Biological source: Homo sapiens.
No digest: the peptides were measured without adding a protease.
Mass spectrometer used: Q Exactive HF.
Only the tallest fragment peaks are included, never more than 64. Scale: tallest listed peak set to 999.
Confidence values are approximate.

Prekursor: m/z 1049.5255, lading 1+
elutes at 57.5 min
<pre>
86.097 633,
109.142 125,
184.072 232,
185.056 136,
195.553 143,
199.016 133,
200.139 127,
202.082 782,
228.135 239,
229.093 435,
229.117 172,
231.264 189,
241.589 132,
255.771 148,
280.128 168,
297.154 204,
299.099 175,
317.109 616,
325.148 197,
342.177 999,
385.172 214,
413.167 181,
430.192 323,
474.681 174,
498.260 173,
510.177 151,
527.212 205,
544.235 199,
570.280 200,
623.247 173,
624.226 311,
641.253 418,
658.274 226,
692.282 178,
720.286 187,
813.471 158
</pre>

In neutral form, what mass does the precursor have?
Applying (m/z − 1.00728) × 1 yields 1048.518 Da.

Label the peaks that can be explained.
202.082 → b2+ +NS
317.109 → b3+ +D
430.192 → b4+ +L
544.235 → b5+ +N
658.274 → b6+ +N
413.167 → b4-NH3+
527.212 → b5-NH3+
641.253 → b6-NH3+
342.177 → int LNN
86.097 → Imm-L/I

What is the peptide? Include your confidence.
{"NSDLNNLLF": "99%"}